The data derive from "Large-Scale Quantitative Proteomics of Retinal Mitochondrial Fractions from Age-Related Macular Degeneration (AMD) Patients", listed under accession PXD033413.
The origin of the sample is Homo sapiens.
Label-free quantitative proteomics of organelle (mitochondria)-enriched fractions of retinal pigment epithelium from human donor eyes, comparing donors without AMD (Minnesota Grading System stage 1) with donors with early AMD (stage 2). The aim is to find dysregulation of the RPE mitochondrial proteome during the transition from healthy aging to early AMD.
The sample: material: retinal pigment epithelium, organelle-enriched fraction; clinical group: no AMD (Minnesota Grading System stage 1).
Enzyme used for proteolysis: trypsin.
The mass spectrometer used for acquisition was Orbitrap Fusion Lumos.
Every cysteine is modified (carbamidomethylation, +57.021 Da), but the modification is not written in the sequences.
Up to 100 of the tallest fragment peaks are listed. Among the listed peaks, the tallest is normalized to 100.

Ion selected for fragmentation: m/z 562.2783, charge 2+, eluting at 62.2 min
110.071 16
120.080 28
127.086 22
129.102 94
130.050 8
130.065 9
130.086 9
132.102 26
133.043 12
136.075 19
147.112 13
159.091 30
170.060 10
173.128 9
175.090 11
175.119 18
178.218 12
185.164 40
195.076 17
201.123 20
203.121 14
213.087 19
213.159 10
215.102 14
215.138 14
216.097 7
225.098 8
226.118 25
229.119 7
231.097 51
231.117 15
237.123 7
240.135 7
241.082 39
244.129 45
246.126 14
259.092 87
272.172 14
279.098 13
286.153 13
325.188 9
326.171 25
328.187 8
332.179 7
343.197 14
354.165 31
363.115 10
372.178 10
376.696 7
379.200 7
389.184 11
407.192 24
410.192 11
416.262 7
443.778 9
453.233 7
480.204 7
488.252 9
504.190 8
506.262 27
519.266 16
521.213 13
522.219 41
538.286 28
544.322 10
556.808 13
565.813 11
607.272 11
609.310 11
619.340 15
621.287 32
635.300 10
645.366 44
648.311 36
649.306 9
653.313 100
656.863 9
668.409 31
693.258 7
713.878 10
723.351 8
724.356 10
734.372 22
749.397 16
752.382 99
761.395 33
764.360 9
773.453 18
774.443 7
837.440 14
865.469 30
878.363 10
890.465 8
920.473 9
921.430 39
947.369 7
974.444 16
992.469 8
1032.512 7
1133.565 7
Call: EEIVDKYDL
ID confidence: firm
Also possible: nothing close
Mods: none
Error: -2.2 ppm
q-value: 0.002
Species: Homo sapiens
Termini: one end was not made by the enzyme
Peak labels: y5 653.313 | y6 752.382 | b2 259.092 | a2 231.097 | DKYD internal 522.219 | b2-H2O 241.082 | b3-H2O 354.165 | y7 865.469 | y4 538.286 | VDKY internal 506.262 | y1 132.102 | DKY internal 407.192 | y6-H2O 734.372 | imm. Y 136.075 | b8-H2O 974.444 | VDK internal 343.197 | y3 410.192 | y5-H2O 635.300 | b3 372.178 | IVD internal 328.187 | y6^2+ 376.696 | y2-H2O 229.119 | b4-H2O 453.233